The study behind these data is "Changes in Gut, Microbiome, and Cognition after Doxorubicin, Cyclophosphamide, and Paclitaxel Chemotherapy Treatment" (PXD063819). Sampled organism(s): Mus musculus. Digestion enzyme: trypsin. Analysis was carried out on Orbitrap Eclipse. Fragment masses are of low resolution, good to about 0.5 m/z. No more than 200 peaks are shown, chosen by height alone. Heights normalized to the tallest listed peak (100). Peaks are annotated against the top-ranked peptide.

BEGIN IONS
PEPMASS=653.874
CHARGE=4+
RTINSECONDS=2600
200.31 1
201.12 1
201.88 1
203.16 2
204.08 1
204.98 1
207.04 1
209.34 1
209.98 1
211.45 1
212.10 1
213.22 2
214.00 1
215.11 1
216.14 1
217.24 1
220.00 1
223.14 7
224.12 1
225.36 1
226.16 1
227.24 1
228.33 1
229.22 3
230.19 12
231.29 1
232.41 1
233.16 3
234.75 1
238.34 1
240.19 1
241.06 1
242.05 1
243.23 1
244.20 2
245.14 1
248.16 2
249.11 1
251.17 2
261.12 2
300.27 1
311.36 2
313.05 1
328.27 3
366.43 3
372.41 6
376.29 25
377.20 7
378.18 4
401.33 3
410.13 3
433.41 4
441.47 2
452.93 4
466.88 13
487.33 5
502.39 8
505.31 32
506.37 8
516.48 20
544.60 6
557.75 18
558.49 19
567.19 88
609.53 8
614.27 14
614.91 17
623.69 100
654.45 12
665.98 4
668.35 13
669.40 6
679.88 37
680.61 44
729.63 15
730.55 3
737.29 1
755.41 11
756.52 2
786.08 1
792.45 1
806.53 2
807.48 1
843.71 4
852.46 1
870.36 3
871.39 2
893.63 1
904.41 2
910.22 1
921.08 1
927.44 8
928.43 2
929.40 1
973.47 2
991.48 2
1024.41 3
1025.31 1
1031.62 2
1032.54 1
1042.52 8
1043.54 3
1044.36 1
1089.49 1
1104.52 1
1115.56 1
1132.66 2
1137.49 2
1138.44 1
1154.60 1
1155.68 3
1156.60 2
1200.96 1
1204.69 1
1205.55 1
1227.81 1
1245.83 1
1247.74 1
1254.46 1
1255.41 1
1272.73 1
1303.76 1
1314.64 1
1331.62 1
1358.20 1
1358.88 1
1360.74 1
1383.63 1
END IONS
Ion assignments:
y(1)+	376.29
y(2)+	505.31
y(3)+	668.35
y(4)+	755.41
y(5)+	870.36
y(6)+	927.44
y(7)+	1042.52
y(8)+	1155.68
b(3)++	366.43
b(5)++	466.88
b(6)++	516.48
b(7)+	1132.66
b(7)++	567.19
b(8)++	623.69
b(9)++	679.88
b(10)++	729.63
b(12)++	843.71
y(2)-H2O+	487.33
y(7)-H2O+	1024.41
y(1)+ isotope	377.20
y(2)+ isotope	506.37
y(3)+ isotope	669.40
y(4)+ isotope	756.52
y(5)+ isotope	871.39
y(6)+ isotope	928.43
y(7)-H2O+ isotope	1025.31
y(7)+ isotope	1043.54
y(8)+ isotope	1156.60
Match: (tmt)-K(tmt)SGNSVTLLVLDGDSYEK(tmt)
Estimated confidence: 0.99
Mods: a TMT 6/10/11-plex tag on the N-terminus, a TMT 6/10/11-plex tag on K1 and a TMT 6/10/11-plex tag on K18 | Monoisotopic mass: 2611.4677 Da | Bonds covered: 14 of 17 | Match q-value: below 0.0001 | Taxon: Mus musculus | Precursor neutral mass: 2611.467 Da